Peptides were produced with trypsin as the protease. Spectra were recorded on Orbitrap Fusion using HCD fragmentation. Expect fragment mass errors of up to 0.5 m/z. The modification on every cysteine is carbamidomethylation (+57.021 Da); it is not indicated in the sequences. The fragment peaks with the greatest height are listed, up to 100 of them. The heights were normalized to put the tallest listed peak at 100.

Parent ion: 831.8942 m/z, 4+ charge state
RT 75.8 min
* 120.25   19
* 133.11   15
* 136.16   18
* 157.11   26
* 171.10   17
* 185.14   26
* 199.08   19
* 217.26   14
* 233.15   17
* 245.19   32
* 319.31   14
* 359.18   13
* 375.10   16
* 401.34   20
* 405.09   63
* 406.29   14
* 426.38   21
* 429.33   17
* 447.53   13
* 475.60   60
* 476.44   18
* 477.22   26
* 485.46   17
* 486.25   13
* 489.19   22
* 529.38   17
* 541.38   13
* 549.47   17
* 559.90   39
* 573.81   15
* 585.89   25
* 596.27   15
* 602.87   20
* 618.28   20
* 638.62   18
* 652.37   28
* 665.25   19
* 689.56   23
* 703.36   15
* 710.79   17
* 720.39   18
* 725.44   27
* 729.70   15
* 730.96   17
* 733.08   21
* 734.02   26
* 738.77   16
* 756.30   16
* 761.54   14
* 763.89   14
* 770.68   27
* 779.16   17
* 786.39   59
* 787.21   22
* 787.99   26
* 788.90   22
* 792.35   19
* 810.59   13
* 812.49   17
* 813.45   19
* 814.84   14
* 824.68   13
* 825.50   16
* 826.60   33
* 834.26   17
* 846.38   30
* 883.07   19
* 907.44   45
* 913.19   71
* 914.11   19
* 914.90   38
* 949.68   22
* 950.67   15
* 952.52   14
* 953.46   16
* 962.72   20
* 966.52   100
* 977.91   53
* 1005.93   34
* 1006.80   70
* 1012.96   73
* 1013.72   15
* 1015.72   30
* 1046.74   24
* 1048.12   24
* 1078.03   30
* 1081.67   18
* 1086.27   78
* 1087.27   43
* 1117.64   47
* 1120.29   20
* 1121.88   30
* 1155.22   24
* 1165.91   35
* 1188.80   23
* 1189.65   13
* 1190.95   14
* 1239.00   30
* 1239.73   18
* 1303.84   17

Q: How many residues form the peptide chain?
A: The peptide is 29 residues long.

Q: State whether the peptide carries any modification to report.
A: None to report.

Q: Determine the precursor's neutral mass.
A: First m/z − 1.00728, then × 4: 3323.548 Da.

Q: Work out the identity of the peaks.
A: 489.19 [y3 +WKR]; 245.19 [y3(2+)]; 618.28 [y4 +E]; 689.56 [y5 +A]; 1117.64 [y9]; 977.91 [y17(2+)]; 1005.93 [y18(2+) +G]; 1086.27 [y19(2+) +C]; 1121.88 [y20(2+) +A]; 1239.00 [y22(2+) +FS]; 913.19 [y24(3+) +PY]; 966.52 [y25(3+) +C]; 185.14 [b2 +IA]; 429.33 [b4 +PF]; 157.11 [a2 or y1-H2O]; 1188.80 [b22(2+) or y10]; 120.25 [imm. F]; 136.16 [imm. Y]

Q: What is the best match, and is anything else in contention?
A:
* IAPFCPYFSACGGCAVQHLAPAPYAEWKR (confidence 0.99)

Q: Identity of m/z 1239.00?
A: The peak at m/z 1239.00 is the ion y22(2+), which here means the last 22 residues (FSACGGCAVQHLAPAPYAEWKR), charge 2+.

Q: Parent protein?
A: 23S rRNA (Uracil-5-)-methyltransferase (rumA, A0A2N9AK84), residues 63 to 91; the same sequence is also encoded elsewhere (other genes: 1).